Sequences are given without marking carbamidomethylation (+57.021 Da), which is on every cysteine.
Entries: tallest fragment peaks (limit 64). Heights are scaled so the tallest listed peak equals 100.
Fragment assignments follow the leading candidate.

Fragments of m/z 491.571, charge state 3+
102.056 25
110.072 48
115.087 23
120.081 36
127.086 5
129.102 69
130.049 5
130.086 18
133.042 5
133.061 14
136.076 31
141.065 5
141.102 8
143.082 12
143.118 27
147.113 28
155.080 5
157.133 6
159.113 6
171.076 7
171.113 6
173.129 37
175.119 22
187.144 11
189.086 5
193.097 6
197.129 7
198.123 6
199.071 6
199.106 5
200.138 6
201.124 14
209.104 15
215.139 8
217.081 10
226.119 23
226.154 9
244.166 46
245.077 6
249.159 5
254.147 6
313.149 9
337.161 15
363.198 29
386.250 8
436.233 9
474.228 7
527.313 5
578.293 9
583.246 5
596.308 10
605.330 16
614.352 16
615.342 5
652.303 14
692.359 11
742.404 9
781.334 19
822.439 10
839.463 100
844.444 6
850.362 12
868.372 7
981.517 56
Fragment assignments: y(1) +R at 175.119, y(3) +ST at 363.198, y(5) +LE at 605.330, y(6) +S at 692.359, b(2) +AH at 209.104, b(3) +Q at 337.161, b(4) +V at 436.233, b(6) +TD at 652.303, b(7) +E at 781.334, b(8) +S at 868.372, y(4)-H2O at 474.228, b(8)-H2O at 850.362, Imm-E at 102.056, Imm-H at 110.072
Likeliest peptide: AHQVTDESLESTR
Confidence: 0.99
Other candidates: -
Modified residues: none
Formula: C59H97N19O25
Explained intensity: 24%
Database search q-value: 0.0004
Source protein: Synaptosomal-associated protein 23 (Snap23, O09044)
Neutral mass: 1471.691 Da

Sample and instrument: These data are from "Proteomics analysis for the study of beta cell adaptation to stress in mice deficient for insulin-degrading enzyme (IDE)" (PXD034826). The sample was obtained from Mus musculus. Experimental condition: strain: NOD; material: pancreatic islets. Digestion protease: trypsin. Acquisition was done on timsTOF. Fragment m/z values are singly charged equivalents where a charge could be assigned, and as recorded otherwise.